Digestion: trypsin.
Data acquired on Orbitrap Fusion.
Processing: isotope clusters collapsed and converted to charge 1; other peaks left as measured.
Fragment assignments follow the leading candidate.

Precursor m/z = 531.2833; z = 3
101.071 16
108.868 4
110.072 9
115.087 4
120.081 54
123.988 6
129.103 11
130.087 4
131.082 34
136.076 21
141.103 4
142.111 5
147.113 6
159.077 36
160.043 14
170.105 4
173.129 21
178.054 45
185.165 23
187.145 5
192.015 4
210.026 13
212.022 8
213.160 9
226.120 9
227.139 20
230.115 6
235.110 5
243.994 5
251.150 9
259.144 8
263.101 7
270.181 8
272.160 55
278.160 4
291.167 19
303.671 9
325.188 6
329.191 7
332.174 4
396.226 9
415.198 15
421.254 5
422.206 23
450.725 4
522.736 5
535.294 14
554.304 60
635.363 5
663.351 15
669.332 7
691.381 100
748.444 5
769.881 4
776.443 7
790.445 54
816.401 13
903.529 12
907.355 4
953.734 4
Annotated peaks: 101.07 -> imm Q; 110.07 -> imm H; 120.08 -> imm F; 251.15 -> b2; 303.67 -> b6^2+; 329.19 -> y3; 421.25 -> b4; 554.30 -> y5; 635.36 -> a7; 663.35 -> b7; 669.33 -> y6; 748.44 -> a8; 776.44 -> b8; 816.40 -> y7
Best hit: HLGIQGGLFDPQGPR [high]
Modifications: none | Chemical formula: C71H110N22O20 | Monoisotopic mass: 1590.8267 Da | Error: +0.9 ppm | Explained intensity: 24% | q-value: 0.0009 | Measured neutral mass: 1590.828 Da | Residues whose order the peaks leave open: H1-L2, G3-I4, Q5-G6, P11-Q12, G13-R15